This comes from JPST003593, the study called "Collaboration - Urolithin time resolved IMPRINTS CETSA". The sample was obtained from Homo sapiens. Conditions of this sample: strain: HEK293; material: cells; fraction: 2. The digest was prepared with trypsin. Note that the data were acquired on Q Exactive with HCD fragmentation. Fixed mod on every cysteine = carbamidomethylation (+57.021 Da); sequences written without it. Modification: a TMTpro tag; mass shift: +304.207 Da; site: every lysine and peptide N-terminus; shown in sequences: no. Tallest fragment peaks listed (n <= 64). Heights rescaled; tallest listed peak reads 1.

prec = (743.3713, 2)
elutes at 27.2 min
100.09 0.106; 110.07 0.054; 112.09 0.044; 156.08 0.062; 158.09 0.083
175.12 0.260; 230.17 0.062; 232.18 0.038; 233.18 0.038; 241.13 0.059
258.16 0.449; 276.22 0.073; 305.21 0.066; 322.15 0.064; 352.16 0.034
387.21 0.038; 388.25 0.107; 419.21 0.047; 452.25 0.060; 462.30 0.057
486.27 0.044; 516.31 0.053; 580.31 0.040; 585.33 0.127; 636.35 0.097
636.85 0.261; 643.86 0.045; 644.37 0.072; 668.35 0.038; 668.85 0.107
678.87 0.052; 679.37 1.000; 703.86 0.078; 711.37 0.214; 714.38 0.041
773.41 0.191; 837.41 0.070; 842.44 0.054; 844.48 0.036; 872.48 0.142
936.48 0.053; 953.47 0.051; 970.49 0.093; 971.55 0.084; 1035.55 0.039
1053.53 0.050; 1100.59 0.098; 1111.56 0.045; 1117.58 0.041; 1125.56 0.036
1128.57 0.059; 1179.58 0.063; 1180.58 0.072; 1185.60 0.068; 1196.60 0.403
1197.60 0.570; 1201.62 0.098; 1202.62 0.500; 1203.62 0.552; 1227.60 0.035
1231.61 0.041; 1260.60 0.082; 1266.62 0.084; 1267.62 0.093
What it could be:
#1 M(ox)QQEVVEM(ox)R	high
Molecular formula: C54[13C]7H105N15[15N]2O21S2
Calculated mass: 1484.7288 Da
Precursor error: -0.5 ppm
Backbone bonds with an ion: 7 of 8
From protein: Targeting protein for Xklp2 (TPX2, Q9ULW0)
Location: 221-229
Protein's organism: Homo sapiens
Observed mass: 1484.728 Da
Stretches of unproven order: Q3-E4
Annotation:
258.16  y2-CH4SO
175.12  y1
711.37  p-CH4SO++
773.41  b4-CH4SO
872.48  b5-CH4SO
585.33  y5-CH4SO
1100.59  b7-CH4SO
970.49  y8-CH4SO
971.55  b6-CH4SO
158.09  y1-NH3
644.37  b3-CH4SO
837.41  b4
305.21  intact tag
322.15  y2
452.25  b1
842.44  y7-CH4SO
936.48  b5
516.31  b2-CH4SO
112.09  imm. R-NH3
486.27  y4-CH4SO
714.38  y6-CH4SO
580.31  b2
1035.55  b6